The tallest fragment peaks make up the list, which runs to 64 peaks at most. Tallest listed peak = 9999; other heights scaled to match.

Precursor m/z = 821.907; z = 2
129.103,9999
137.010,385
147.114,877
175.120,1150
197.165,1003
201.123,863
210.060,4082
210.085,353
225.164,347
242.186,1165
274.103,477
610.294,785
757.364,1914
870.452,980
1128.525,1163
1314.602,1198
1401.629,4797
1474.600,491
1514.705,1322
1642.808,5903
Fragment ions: 175.120 is y1, 225.164 is b2-NH3, 242.186 is b2, 274.103 is internal SGE, 610.294 is y5, 757.364 is y6, 870.452 is y7, 1128.525 is y9, 1314.602 is y11, 1401.629 is y12, 1514.705 is y13, 1642.808 is parent
First choice: KLSGEEEIFSSNFR (confident)
Mods: none
Chemical formula: C72H111N19O25
Matched intensity: 54%
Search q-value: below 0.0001
From protein: Type II restriction enzyme BsuMI component YdiS (ydiS, O34885)
Protein positions: 89-102
Organism: Bacillus subtilis

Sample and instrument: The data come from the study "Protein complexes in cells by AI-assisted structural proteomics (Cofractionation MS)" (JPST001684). Derived from Bacillus subtilis subsp. subtilis str. 168. Sample details: strain: 168. The proteins were cleaved with trypsin. The measurements were made on Q Exactive.